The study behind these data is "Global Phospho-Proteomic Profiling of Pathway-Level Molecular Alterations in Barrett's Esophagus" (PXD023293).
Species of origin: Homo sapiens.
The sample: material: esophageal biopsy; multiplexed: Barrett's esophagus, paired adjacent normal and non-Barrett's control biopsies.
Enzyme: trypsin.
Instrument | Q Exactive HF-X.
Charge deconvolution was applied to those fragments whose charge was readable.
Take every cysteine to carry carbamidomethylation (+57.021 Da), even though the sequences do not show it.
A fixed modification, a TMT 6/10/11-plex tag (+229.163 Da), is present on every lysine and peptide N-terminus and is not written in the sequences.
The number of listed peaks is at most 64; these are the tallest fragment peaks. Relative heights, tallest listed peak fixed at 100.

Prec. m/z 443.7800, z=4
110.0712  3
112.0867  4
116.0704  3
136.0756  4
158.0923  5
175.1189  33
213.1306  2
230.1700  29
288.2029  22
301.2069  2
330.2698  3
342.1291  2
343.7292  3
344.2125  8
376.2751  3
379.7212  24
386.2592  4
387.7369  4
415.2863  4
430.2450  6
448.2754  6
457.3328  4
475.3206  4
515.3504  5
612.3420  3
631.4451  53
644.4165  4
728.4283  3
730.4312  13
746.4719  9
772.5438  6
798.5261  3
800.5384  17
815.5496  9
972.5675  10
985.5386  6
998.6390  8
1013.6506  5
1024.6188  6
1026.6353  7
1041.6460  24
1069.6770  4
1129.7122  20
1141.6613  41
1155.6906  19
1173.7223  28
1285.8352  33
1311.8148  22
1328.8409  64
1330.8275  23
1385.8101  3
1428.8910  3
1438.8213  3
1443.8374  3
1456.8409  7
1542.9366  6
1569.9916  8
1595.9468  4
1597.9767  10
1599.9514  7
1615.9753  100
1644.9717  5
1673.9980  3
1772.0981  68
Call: NVKPEDVKR (confidence 0.99)
Monoisotopic mass: 1771.0925 Da
Bond coverage: 5 of 8
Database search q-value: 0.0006
Protein match: Mitochondrial-processing peptidase subunit alpha (PMPCA, Q10713)
Position in protein: 471-479
Taxon: Homo sapiens
Assigned peaks:
| m/z | ion |
|---|---|
| 175.1189 | y1 |
| 631.4451 | y3 |
| 746.4719 | y4 |
| 972.5675 | y6 |
| 1428.8910 | y8 |
| 344.2125 | b1 |
| 800.5384 | b3 |
| 1026.6353 | b5 |
| 1141.6613 | b6 |
| 1597.9767 | b8 |
| 158.0923 | y1-NH3 |
| 515.3504 | y2-NH3 |
| 1311.8148 | y7-H2O |
| 415.2863 | a2 |
| 772.5438 | a3 |
| 998.6390 | a5 |
| 1569.9916 | a8 |
| 1772.0981 | p |
| 342.1291 | internal PED |
| 112.0867 | R-NH3 immonium |
| 230.1700 | intact tag |